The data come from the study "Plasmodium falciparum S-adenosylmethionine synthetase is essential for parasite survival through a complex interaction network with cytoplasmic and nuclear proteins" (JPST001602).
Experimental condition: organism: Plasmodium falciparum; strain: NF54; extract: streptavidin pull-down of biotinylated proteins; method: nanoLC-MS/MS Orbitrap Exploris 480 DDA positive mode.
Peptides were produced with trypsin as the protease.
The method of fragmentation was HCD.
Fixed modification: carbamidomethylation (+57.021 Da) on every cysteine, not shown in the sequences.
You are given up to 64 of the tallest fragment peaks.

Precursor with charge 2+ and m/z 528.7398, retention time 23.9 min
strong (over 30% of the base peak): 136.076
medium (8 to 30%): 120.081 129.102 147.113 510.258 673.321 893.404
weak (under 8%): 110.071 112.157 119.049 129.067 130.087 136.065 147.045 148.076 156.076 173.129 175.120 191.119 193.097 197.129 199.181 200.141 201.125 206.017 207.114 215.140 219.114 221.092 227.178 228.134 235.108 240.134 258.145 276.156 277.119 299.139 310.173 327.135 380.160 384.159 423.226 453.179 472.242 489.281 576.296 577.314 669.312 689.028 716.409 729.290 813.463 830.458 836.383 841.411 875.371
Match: YGYYSFEK
Est. probability: 99%
Competing matches: none close
Mods: none; Molecular formula: C52H65N9O15; Calculated mass: 1055.4600 Da; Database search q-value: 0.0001
What each peak is:
147.11	y1
276.16	y2
423.23	y3
510.26	y4
673.32	y5
836.38	y6
893.40	y7
221.09	b2
384.16	b3
129.10	y1-H2O
130.09	y1-NH3
258.15	y2-H2O
193.10	a2
207.11	internal-SF-CO
235.11	internal-SF
277.12	internal-FE
299.14	internal-YY-CO
327.14	internal-YY
120.08	imm(F)
136.08	imm(Y)